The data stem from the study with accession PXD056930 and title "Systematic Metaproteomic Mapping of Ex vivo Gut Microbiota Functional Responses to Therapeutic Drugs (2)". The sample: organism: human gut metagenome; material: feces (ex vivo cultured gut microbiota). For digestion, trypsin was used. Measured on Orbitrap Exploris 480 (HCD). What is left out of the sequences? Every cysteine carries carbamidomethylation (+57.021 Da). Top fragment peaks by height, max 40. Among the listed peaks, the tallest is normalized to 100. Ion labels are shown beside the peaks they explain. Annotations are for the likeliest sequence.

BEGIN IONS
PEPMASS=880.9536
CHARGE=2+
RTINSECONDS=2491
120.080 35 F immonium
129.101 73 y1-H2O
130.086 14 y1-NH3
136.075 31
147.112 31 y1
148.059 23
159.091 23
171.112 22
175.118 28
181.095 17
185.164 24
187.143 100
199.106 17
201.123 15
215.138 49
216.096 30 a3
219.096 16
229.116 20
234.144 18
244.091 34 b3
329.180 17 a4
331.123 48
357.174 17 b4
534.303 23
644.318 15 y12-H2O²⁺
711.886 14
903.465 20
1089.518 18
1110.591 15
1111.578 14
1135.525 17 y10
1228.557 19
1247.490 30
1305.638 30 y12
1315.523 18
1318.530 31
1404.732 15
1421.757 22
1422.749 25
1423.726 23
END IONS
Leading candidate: GADLVGINM(ox)EGPFISPK (0.90)
Chemical formula: C78H125N19O25S; Monoisotopic mass: 1759.8815 Da; Backbone bonds with an ion: 5 of 16; Observed mass: 1759.893 Da; Residues the ladder does not order: G1-D3, G6-I7, N8-P16